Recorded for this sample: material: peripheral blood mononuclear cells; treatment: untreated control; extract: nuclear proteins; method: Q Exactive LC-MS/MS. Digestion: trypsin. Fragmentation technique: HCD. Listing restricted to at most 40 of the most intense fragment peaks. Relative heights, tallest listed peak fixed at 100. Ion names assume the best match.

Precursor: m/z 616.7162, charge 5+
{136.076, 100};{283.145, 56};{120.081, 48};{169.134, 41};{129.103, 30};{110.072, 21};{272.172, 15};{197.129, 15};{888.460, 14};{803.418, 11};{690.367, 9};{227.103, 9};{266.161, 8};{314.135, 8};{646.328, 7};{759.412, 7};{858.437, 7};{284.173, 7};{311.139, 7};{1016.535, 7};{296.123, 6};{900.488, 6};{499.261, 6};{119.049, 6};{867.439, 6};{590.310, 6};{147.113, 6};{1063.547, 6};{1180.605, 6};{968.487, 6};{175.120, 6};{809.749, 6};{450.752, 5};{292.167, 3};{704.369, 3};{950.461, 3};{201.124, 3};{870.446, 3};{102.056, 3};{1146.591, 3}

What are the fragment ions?
147.113 is y1 +K, 284.173 is y2 +H, 499.261 is y4 +SQ, 646.328 is y5 +F, 759.412 is y6 +L, 888.460 is y7 +E, 1016.535 is y8 +K, 590.310 is y9++ +Y, 690.367 is y11++ +SL, 803.418 is y13++ +PE, 858.437 is y21+++, 311.139 is b2 +YF, 129.103 is y1-H2O, 266.161 is y2-H2O, 870.446 is y7-H2O, 283.145 is a2, 169.134 is internal PV-CO, 197.129 is internal PV, 201.124 is internal SL, 227.103 is internal PE, 292.167 is internal YK, 296.123 is internal PES-H2O, 314.135 is internal PES, 102.056 is E immonium, 110.072 is H immonium, 120.081 is F immonium, 136.076 is Y immonium

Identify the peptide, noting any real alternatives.
1. YFPVFSDRVVYTPESLYKELFSQHK: 0.99

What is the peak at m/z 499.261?
The ion y4 accounts for m/z 499.261: the last 4 residues (SQHK), charge 1+.

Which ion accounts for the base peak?
The peak at m/z 136.076 is assigned to Y immonium, which represents the immonium ion of tyrosine.